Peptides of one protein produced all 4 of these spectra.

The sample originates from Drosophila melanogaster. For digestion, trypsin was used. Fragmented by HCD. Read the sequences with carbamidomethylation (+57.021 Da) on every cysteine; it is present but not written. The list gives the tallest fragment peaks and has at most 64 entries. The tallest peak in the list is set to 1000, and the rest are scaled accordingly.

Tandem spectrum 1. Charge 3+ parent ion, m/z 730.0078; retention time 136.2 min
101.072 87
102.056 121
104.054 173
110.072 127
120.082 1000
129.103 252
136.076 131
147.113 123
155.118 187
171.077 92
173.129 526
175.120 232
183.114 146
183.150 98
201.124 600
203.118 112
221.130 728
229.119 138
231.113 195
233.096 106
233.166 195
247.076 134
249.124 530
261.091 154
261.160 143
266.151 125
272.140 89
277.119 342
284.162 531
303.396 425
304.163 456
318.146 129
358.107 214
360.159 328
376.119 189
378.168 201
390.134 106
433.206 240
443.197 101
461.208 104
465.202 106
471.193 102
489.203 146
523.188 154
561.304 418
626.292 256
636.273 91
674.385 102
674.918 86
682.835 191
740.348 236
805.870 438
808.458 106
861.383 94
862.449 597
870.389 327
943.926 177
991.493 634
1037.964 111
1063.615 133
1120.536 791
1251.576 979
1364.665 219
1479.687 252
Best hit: LSTFEMDIMEEMGIKEER - high
Labelled peaks: 102.056 = imm E, 104.054 = imm M, 120.082 = imm F, 173.129 = a2, 175.120 = y1, 183.114 = b2-H2O, 201.124 = b2, 221.130 = internal TF-CO, 229.119 = internal DI, 231.113 = internal TF-H2O, 233.096 = internal EM-CO, 247.076 = internal MD, 249.124 = internal TF, 261.091 = internal EM, 277.119 = internal FE, 284.162 = b3-H2O, 304.163 = y2, 358.107 = internal EMD-H2O, 360.159 = internal MDI, 376.119 = internal EMD, 378.168 = internal TFE, 390.134 = internal MEE, 433.206 = y3, 465.202 = internal STFE, 489.203 = internal EMDI, 523.188 = internal FEMD, 561.304 = y4, 626.292 = y10 2+, 674.385 = y5, 682.835 = y11 2+, 740.348 = y12 2+, 805.870 = y13 2+, 861.383 = y14-H2O 2+, 862.449 = y7, 870.389 = y14 2+, 943.926 = y15 2+, 991.493 = y8, 1037.964 = y17 2+, 1120.536 = y9, 1251.576 = y10, 1364.665 = y11, 1479.687 = y12

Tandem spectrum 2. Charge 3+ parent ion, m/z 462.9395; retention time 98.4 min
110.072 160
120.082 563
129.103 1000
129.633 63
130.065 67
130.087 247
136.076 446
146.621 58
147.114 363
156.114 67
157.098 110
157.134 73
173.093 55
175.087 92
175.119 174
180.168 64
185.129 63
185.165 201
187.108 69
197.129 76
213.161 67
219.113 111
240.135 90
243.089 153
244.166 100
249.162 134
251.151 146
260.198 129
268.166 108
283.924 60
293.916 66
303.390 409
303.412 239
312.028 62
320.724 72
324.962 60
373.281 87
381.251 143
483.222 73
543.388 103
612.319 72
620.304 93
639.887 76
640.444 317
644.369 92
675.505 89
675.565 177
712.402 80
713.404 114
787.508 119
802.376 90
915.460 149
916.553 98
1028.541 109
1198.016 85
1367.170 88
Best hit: VGGEKEFPGIIIK - high
Labelled peaks: 120.082 = imm F, 129.103 = a2, 130.087 = y1-NH3, 147.114 = y1, 157.098 = b2, 260.198 = y2, 268.166 = internal PGI, 320.724 = y6 2+, 373.281 = y3, 381.251 = internal PGII, 543.388 = y5, 640.444 = y6, 644.369 = y12 2+, 787.508 = y7, 916.553 = y8

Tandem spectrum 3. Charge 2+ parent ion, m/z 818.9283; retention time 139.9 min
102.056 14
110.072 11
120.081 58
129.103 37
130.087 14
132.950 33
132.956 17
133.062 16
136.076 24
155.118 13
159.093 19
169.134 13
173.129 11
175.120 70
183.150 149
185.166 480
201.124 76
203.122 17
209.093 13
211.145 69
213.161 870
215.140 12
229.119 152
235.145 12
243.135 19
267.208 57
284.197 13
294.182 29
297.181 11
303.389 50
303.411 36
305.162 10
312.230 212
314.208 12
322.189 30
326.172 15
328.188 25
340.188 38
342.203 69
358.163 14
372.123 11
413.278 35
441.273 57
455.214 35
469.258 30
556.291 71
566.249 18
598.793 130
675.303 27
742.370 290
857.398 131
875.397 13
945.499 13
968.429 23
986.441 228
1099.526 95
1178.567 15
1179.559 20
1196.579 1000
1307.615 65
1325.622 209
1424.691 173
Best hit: VLVEPIEDWSFFR - high
Labelled peaks: 102.056 = imm E, 120.081 = imm F, 159.093 = imm W, 175.120 = y1, 183.150 = internal PI-CO, 185.166 = a2, 201.124 = internal VE-CO, 211.145 = internal PI, 213.161 = b2, 215.140 = internal IE-CO, 229.119 = internal VE, 243.135 = internal IE, 305.162 = y2-NH3, 312.230 = b3, 322.189 = y2, 326.172 = internal VEP, 340.188 = internal EPI, 342.203 = internal LVE, 358.163 = internal IED, 413.278 = a4, 441.273 = b4, 455.214 = internal PIED, 469.258 = y3, 556.291 = y4, 598.793 = y9 2+, 742.370 = y5, 857.398 = y6, 968.429 = y7-H2O, 986.441 = y7, 1099.526 = y8, 1178.567 = y9-H2O, 1179.559 = y9-NH3, 1196.579 = y9, 1307.615 = y10-H2O, 1325.622 = y10, 1424.691 = y11

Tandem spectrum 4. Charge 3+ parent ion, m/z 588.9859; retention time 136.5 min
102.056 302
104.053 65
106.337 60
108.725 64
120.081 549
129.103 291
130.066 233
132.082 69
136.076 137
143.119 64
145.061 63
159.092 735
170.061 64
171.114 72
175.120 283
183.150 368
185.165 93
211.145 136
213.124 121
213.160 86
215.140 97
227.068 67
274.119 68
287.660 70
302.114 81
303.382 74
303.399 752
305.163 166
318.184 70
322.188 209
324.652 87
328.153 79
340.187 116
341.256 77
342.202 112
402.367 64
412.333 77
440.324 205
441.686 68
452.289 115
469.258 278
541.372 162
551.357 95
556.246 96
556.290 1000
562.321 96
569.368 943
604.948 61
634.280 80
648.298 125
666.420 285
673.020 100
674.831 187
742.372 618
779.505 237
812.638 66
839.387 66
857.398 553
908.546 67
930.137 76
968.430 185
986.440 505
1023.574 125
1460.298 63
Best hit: KVLVEPIEDWSFFR - high
Labelled peaks: 102.056 = imm E, 120.081 = imm F, 159.092 = imm W, 175.120 = y1, 185.165 = internal VL-CO, 211.145 = b2-NH3, 213.160 = internal VL, 274.119 = internal WS, 302.114 = internal DW, 305.163 = y2-NH3, 322.188 = y2, 340.187 = internal EPI, 341.256 = b3, 342.202 = internal LVE, 412.333 = a4, 440.324 = b4, 469.258 = y3, 541.372 = a5, 551.357 = b5-H2O, 556.290 = y4, 569.368 = b5, 666.420 = b6, 742.372 = y5, 779.505 = b7, 839.387 = y6-H2O, 857.398 = y6, 908.546 = b8, 968.430 = y7-H2O, 986.440 = y7, 1023.574 = b9

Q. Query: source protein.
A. Large ribosomal subunit protein uL24m (mRpL24, Q9VMY1).

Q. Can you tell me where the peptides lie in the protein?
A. KVLVEPIEDWSFFR (73-86), VLVEPIEDWSFFR (74-86), VGGEKEFPGIIIK (126-138), LSTFEMDIMEEMGIKEER (222-239).

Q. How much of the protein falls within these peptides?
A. 45 of 247 residues, which is 18%.